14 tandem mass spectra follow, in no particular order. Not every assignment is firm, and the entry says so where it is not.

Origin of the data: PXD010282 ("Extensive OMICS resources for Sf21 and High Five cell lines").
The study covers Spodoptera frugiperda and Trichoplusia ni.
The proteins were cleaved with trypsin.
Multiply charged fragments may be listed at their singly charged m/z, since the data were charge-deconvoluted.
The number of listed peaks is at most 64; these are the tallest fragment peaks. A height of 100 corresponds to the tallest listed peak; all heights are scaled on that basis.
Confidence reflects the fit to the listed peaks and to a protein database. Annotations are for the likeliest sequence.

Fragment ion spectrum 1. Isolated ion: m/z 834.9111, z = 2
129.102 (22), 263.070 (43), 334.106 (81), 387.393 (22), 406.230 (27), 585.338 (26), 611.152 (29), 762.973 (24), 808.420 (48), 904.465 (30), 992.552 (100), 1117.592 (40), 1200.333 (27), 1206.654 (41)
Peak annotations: y4 = 406.23, y8 = 808.42, y10 +AL = 992.55, b2 +M(ox)D = 263.07, b3 +A = 334.11, y1-H2O = 129.10, y9-NH3 = 904.47
Sequence: M(ox)DAETLALGTMIATSK (0.90)
Elemental formula: C69H121N17O26S2

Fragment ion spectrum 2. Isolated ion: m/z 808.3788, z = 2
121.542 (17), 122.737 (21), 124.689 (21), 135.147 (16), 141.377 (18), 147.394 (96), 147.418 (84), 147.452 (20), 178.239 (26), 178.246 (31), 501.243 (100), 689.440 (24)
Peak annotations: y4 = 501.24
Sequence: SVNM(ox)TRPPTDPNDR (0.60); else another sequence or form (0.40)

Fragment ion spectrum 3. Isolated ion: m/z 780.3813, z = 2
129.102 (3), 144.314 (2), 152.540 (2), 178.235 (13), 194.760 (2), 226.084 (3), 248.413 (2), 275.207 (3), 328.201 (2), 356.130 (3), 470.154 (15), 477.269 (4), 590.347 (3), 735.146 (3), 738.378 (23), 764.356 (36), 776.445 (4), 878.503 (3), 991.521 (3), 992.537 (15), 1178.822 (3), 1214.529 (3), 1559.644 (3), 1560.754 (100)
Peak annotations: y2 +KK = 275.21, y4 +SD = 477.27, y5 +L = 590.35, y7 +SV = 776.45, b2 +(pyro)-QN = 226.08, b4 +ED = 470.15, y1-H2O = 129.10
Sequence: (pyro)-QNEDVNTSVLSDKK (0.90)
Elemental formula: C64H106N18O27

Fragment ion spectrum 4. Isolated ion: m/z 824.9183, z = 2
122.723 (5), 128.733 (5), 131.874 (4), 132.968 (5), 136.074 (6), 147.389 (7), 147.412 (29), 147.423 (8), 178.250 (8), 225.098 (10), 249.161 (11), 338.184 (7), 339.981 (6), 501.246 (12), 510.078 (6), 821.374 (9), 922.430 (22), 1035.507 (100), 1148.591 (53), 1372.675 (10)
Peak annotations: y7 = 821.37, y8 +T = 922.43, y9 +L = 1035.51, y10 +I = 1148.59, y12 +SH = 1372.68, b4 = 501.25, a2 = 249.16, internal SH = 225.10, internal LSH = 338.18, immonium Y = 136.07
Sequence: YLSHILTTSNSERQ (0.90)
Elemental formula: C70H113N21O25

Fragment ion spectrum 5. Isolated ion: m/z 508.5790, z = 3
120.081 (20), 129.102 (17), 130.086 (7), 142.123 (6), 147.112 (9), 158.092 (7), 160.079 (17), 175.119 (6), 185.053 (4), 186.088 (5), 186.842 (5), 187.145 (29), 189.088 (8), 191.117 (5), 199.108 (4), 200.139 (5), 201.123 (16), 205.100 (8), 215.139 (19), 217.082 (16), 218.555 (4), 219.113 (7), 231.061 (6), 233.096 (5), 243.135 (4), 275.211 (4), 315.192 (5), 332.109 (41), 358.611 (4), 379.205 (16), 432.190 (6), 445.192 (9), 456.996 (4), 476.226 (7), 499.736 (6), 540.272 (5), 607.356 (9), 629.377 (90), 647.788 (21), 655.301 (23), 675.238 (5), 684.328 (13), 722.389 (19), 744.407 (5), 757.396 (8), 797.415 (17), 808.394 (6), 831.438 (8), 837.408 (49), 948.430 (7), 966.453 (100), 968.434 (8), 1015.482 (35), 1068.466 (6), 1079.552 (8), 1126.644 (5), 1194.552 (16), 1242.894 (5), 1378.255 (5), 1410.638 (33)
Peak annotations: y1 +K = 147.11, y2 +K = 275.21, y5 +FNA = 607.36, y6 +D = 722.39, y7 +D = 837.41, y8 +E = 966.45, y9 +I = 1079.55, y9(2+) = 540.27, y10 +D = 1194.55, y11(2+) +D = 655.30, y12 +T = 1410.64, b2 +IT = 215.14, b4 +DD = 445.19, y1-H2O = 129.10, y1-NH3 = 130.09, y8-H2O = 948.43, a2 = 187.15, internal NA-CO = 158.09, internal NA = 186.09, internal TD-CO = 189.09, internal AK = 200.14, internal TD = 217.08, internal DD = 231.06, internal IE = 243.14, internal TDD = 332.11, immonium F = 120.08
Sequence: ITDDIEDDFNAKK (0.99)
Elemental formula: C65H102N16O26

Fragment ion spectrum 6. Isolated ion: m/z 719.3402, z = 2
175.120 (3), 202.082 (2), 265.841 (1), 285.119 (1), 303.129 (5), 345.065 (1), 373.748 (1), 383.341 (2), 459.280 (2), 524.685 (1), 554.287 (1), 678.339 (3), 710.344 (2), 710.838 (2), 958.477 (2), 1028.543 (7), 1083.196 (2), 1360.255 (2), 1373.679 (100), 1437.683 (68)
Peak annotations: y1 +R = 175.12, y4 +AGR = 459.28, b2 +SN = 202.08, b3 +T = 303.13, b3-H2O = 285.12, prec-H2O(2+) = 710.34, prec-NH3(2+) = 710.84, prec = 1437.68
Sequence: SNTIASM(ox)EEAGRR (0.90)
Elemental formula: C55H96N20O23S

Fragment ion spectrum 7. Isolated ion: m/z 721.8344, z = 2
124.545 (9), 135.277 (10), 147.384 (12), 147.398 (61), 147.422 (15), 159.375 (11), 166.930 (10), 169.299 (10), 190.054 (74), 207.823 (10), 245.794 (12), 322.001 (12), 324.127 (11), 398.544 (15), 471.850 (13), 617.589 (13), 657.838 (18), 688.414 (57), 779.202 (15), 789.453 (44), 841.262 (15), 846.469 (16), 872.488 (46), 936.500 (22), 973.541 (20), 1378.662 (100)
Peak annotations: y6 = 688.41, y7 +T = 789.45, y8 +M(ox) = 936.50, b1 +(ac)-M(ox) = 190.05, y9-CH4SO = 973.54
Sequence: (ac)-M(ox)DTTM(ox)TGSQIRK (0.90)
Elemental formula: C56H99N17O23S2

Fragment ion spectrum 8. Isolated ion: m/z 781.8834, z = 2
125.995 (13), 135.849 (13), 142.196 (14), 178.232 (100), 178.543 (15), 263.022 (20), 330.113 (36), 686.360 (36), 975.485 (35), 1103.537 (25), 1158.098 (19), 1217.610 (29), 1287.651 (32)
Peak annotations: y6 = 686.36, y9 +TST = 975.49, y10 +Q = 1103.54, y12 +AL = 1287.65, b3-NH3 = 330.11
Sequence: QM(ox)ALQTSTPVSNNR (0.90)
Elemental formula: C62H107N21O24S

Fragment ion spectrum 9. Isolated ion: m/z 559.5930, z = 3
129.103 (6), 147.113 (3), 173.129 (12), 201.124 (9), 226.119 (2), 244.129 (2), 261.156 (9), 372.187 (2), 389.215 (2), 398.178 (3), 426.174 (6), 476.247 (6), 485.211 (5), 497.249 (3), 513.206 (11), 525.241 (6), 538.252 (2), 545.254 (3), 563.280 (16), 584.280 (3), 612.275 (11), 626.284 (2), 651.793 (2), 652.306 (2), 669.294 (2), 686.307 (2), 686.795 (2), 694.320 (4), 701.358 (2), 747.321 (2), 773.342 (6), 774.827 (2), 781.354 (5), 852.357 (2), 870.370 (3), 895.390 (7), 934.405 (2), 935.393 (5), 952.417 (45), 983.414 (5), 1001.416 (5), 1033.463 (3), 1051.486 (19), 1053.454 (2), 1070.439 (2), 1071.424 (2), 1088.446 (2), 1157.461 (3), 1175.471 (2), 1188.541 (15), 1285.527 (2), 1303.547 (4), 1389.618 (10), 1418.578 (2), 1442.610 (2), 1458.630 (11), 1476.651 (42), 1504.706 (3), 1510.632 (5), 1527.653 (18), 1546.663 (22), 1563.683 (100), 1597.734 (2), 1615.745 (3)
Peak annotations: y1 +K = 147.11, y2 +N = 261.16, y3 +Q = 389.22, y4 +S = 476.25, y5 +S = 563.28, y6 +M = 694.32, y7 +S = 781.35, y8 +N = 895.39, y9 +G = 952.42, y10 +V = 1051.49, y11 +H = 1188.54, y12(2+) +N = 651.79, y13 +S = 1389.62, y14 +S = 1476.65, y15 +S = 1563.68, b2 +IS = 201.12, b6 = 626.28, y1-H2O = 129.10, y2-NH3 = 244.13, y3-NH3 = 372.19, y9-H2O = 934.41, y9-NH3 = 935.39, y13-H2O(2+) = 686.31, y13-NH3(2+) = 686.80, y14-H2O = 1458.63, y15-NH3 = 1546.66, y15-H2O(2+) = 773.34, a2 = 173.13, internal SSNH = 426.17
Sequence: ISSSNHVGNSMSSQNK (0.99)
Elemental formula: C65H109N23O27S

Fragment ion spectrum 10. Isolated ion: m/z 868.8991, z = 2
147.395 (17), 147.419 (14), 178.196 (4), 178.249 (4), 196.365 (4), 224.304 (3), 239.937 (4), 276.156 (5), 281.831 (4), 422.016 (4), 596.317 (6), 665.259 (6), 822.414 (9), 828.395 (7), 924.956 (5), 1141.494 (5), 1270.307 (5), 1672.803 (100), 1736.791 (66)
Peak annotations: y2 +EK = 276.16, y10 = 1141.49, b5 = 596.32, b7 +PE = 822.41, prec = 1736.79
Sequence: RPENVPEFSGM(ox)SNEK (0.60); else another sequence or form (0.40)

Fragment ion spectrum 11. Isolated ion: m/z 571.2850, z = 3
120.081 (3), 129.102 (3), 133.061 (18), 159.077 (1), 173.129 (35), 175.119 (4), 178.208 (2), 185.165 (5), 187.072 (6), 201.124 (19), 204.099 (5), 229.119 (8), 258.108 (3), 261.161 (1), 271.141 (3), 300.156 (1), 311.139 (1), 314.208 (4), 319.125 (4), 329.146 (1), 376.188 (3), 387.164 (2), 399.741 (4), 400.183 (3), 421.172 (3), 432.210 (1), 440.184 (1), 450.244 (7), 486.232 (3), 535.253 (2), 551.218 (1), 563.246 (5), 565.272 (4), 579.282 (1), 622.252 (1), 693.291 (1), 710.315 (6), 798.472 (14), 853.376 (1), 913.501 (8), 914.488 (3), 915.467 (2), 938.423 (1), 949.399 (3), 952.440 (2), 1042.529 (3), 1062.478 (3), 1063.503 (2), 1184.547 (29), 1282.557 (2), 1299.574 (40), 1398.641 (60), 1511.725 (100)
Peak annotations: y1 +R = 175.12, y3 +QF = 450.24, y4 +D = 565.27, y9 = 1184.55, y10 +D = 1299.57, y11 +V = 1398.64, y12 +L = 1511.73, b2 +SL = 201.12, b3 +L = 314.21, y10-NH3 = 1282.56, a2 = 173.13, internal DA-CO = 159.08, internal DA = 187.07, internal RDD = 387.16, internal VDAN = 400.18, immonium F = 120.08
Sequence: SLLVDANYRDDQFR (0.99)
Elemental formula: C74H114N22O25

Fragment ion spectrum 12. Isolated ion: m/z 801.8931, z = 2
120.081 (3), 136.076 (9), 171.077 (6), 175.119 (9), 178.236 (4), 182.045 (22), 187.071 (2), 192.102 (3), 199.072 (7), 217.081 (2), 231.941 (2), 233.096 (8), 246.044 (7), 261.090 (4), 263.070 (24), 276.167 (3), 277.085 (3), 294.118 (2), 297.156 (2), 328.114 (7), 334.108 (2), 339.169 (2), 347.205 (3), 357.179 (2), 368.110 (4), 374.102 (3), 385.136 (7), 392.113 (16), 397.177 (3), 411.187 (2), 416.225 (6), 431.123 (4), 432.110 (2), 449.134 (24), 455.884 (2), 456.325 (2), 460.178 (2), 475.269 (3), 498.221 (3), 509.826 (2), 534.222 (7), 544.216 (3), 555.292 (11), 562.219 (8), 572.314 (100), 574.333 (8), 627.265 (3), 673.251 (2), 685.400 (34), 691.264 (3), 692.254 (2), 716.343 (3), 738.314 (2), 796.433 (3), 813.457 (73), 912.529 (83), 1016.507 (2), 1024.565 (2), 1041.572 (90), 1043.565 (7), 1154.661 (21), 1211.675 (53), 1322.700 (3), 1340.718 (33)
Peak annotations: y1 +R = 175.12, y2 +T = 276.17, y3 +A = 347.21, y5 +PQ = 572.31, y6 +L = 685.40, y7 +Q = 813.46, y8 +V = 912.53, y9 +E = 1041.57, y10 +L = 1154.66, y11 +G = 1211.68, y12 +E = 1340.72, b2 +DM(ox) = 263.07, b3 +E = 392.11, b4 +G = 449.13, b5 +L = 562.22, b6 +E = 691.26, y5-NH3 = 555.29, y7-NH3 = 796.43, y12-H2O = 1322.70, b2-CH4SO = 199.07, b3-CH4SO = 328.11, b3-H2O = 374.10, b4-CH4SO = 385.14, b4-H2O = 431.12, b5-CH4SO = 498.22, b6-CH4SO = 627.27, b6-H2O = 673.25, a5 = 534.22, internal EG = 187.07, internal M(ox)E = 277.09, internal PQA = 297.16, internal M(ox)EG = 334.11, internal EVQ-H2O = 339.17, internal EVQ = 357.18
Sequence: DM(ox)EGLEVQLPQATR (0.99)
Elemental formula: C66H111N19O25S

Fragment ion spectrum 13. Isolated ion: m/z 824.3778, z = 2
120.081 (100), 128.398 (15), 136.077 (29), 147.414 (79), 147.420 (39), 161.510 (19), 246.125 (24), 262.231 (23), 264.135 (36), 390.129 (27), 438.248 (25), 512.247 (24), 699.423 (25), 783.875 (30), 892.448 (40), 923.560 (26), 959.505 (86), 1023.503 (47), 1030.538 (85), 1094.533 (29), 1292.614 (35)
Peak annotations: y7 = 892.45, y8 +M = 1023.50, y8(2+) = 512.25, y9 +A = 1094.53, y9-CH4SO = 1030.54, b3-NH3 = 390.13, a2 = 264.14, immonium F = 120.08, immonium Y = 136.08
Sequence: QYDFAMENLTM(ox)IR (0.85); else another sequence or form (0.15)
Elemental formula: C71H110N18O23S2

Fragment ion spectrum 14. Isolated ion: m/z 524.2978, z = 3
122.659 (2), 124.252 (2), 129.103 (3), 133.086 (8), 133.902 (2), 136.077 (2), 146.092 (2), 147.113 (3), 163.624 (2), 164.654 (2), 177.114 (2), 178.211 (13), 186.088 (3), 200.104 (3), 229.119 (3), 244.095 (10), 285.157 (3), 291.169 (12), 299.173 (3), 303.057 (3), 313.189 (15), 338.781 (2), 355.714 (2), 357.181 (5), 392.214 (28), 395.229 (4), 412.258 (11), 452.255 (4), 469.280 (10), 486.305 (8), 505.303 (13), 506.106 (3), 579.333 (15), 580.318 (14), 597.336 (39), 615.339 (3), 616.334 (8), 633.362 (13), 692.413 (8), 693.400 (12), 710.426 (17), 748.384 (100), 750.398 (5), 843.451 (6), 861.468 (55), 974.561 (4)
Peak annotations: y1 +K = 147.11, y3 +SG = 291.17, y4 +T = 392.21, y5 +L = 505.30, y6 +Q = 633.36, y7 +D = 748.38, y8 +I = 861.47, y9 +I = 974.56, y11(2+) +GQ = 580.32, b2 +QA = 200.10, b3 +L = 313.19, b4 +V = 412.26, b5 +G = 469.28, b6 +Q = 597.34, b7 +I = 710.43, y1-H2O = 129.10, y6-H2O = 615.34, y6-NH3 = 616.33, y8-H2O = 843.45, b4-NH3 = 395.23, b5-NH3 = 452.26, b6-H2O = 579.33, b7-H2O = 692.41, b7-NH3 = 693.40, internal GQ = 186.09, internal ID = 229.12, internal DQ = 244.10, internal VGQ = 285.16, internal GQI = 299.17, internal IDQ = 357.18
Sequence: QALVGQIIDQLTSGK (0.99)
Elemental formula: C68H119N19O23